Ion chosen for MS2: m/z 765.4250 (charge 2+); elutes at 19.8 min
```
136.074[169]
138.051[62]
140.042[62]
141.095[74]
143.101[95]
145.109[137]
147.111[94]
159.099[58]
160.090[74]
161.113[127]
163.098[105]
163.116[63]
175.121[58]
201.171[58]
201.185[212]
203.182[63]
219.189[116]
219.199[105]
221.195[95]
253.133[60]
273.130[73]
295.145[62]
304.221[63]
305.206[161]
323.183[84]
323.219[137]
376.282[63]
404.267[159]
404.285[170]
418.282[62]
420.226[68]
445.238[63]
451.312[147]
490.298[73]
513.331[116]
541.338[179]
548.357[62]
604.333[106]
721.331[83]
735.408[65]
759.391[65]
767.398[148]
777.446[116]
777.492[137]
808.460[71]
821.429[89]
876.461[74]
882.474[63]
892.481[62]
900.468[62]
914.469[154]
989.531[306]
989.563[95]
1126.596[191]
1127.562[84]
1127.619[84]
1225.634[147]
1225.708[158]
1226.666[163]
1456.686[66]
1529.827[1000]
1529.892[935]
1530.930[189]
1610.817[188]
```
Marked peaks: 989.531: y9, 1126.596: y10, 541.338: b2, 404.285: b1, 735.408: b4-H2O, 376.282: a1, 882.474: b5-H2O, 892.481: y8, 175.121: y1
Suggested sequence: (itraq8)-VHPDFLVVGSR
P(correct): 90%
Modifications: an iTRAQ 8-plex tag on the N-terminus
Error: -20.5 ppm
Bond coverage: 4 of 10
Species: Arachis hypogaea
Residues the ladder does not order: D4-S10

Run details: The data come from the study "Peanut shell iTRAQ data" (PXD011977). Sample origin: Arachis hypogaea. Experimental condition: run type: fraction series; material: shell; extract: high-pH reversed-phase peptide fraction; itraq channels: mixed treatment conditions. Proteins were cut into peptides with trypsin. The spectra were recorded on TripleTOF 5600.